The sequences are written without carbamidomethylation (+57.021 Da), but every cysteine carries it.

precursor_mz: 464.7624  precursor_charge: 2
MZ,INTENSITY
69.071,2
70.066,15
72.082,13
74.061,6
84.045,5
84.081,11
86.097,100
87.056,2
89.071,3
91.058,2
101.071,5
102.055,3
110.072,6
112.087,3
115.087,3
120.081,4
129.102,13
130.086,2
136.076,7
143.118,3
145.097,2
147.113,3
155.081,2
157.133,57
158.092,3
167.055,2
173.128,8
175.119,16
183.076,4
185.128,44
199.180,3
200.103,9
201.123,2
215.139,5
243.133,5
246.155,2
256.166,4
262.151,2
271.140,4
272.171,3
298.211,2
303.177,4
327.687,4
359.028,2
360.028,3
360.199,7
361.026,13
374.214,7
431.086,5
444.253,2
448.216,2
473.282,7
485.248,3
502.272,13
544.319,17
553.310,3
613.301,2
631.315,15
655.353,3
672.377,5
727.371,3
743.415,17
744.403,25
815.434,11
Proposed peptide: IALEQAGAR (very strong)
Error: -3.8 ppm
Bonds covered: 8 of 8
Measured neutral mass: 927.510 Da
Order not shown by the fragments: none
Peak annotations:
y(1) 175.12
y(2) 246.16
y(3) 303.18
y(4) 374.21
y(5) 502.27
y(6) 631.32
y(7) 744.40
y(8) 815.43
b(2) 185.13
b(3) 298.21
y(1)-NH3 158.09
y(5)-NH3 485.25
y(6)-H2O 613.30
y(7)-NH3 727.37
a(2) 157.13
internal QA 200.10
internal LE-CO 215.14
internal LE 243.13
E-H2O immonium 84.05
L/I immonium 86.10
Q immonium 101.07
E immonium 102.06
R-NH3 immonium 112.09

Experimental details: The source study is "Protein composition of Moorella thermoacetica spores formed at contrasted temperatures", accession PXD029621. The sample was obtained from Moorella thermoacetica ATCC 39073. Experimental condition: strain: ATCC 39073; material: spores; treatment: sporulation at 55 °C; medium: meat liver agar; extract: total spore protein extract. The digesting enzyme was trypsin. Spectra from Exactive Plus, fragmentation method HCD.